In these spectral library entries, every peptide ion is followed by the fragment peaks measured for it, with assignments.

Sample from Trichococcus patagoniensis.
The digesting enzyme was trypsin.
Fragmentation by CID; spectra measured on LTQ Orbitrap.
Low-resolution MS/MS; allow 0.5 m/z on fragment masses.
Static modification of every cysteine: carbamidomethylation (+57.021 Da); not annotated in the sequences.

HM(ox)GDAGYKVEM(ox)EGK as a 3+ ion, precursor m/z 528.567
204.16 34 y2
284.75 28
358.19 23
382.12 15
392.97 11
402.25 11
415.71 19
418.81 19
426.10 11
433.95 13
440.22 14
445.47 14
447.99 10
455.96 15
457.20 195 b4
458.24 23 b4 M+1
462.02 18
474.28 28
480.31 40 y4
485.83 70
486.49 19
488.36 29 b9 2+
492.99 15
495.10 19
495.79 30
496.59 14
497.97 15
499.96 10
500.79 40
501.49 27
504.94 14
506.76 98
507.48 999
508.54 32
510.17 28 b5-H2O
510.88 29
512.20 18
512.99 23
514.18 20
517.04 28
517.80 37
518.98 10
519.75 13
532.63 59
534.56 15
546.23 16
553.15 12
557.14 17
564.35 450 y10 2+
565.25 13
566.22 15
570.54 18
585.41 24
589.59 20
591.05 11
605.69 17
609.23 34 y5
615.15 11
622.98 16
627.23 16
633.24 21
635.79 25
641.12 11
644.37 19
650.67 119 y12 2+
651.52 16
655.30 26
658.99 46
660.06 11
665.02 11
678.21 13
681.76 33
684.20 34
687.39 34
690.45 81 y6-H2O or b12 2+
691.56 135
696.52 27
701.37 23
707.99 77
709.15 22
716.07 10
720.00 43
723.86 188 y13 2+
724.53 10
728.55 60
730.15 14
732.18 11
742.92 12
745.23 11
748.09 70
765.32 20
784.66 11
813.56 13
836.35 24 y7
876.32 28 b8
877.03 20
881.24 13
1095.61 19
1115.10 16
1153.23 12
Confidence: 0.99

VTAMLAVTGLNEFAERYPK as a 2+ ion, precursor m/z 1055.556
385.05 52 b4-H2O
398.70 50
407.12 75 y3
455.79 74
469.87 58
474.03 52
488.02 64
498.19 57 b5-H2O
516.05 55 b5
542.04 53
555.44 44
563.44 228 y4
568.85 83
569.70 62
586.99 63
628.83 56
638.75 59
641.06 71
652.97 74
656.09 83
668.18 141 b7-H2O
669.26 72 b7-H2O M+1
670.01 78
686.24 89 b7
713.05 64
762.33 47 y13 2+
763.51 140 y6
769.27 73 b8-H2O
797.68 105 y14 2+
808.18 43
840.29 88
843.40 53
844.43 50
845.28 76
854.71 97 y15 2+
858.21 94
910.53 266 y7
911.53 89 y7 M+1
919.88 132 y16 2+
920.55 56
933.89 69
939.91 47
955.20 51
955.90 83 y17 2+
996.68 68
1000.65 55
1006.11 57 y18 2+
1015.46 48
1023.94 46
1025.57 90
1032.90 72
1034.06 187
1037.08 96
1038.56 173
1039.59 101
1040.57 100
1046.59 351 precursor-H2O 2+
1080.43 60
1110.88 107
1147.83 51
1153.45 310 y9
1154.63 72 y9 M+1
1181.52 61
1182.53 75 b12-H2O
1196.63 54
1200.69 67 b12
1233.44 93
1249.54 54 y10-NH3
1266.61 104 y10
1267.65 73 y10 M+1
1297.49 47
1305.49 43 y11-H2O
1306.39 61
1307.47 62
1323.55 630 y11
1324.43 335 y11 M+1
1388.64 44
1406.76 73
1407.80 229
1408.63 151
1424.60 999 y12
1425.58 430 y12 M+1
1426.40 69
1523.67 519 y13
1524.65 173 y13 M+1
1547.39 99
1548.10 88
1594.69 418 y14
1595.78 242 y14 M+1
1642.91 69
1665.47 130
1666.66 71
1703.48 126
1704.30 77
1705.97 48
1707.68 51 y15
1708.75 106
1866.65 350 b17
1867.71 410 b17 M+1
1868.73 62
Confidence: 0.99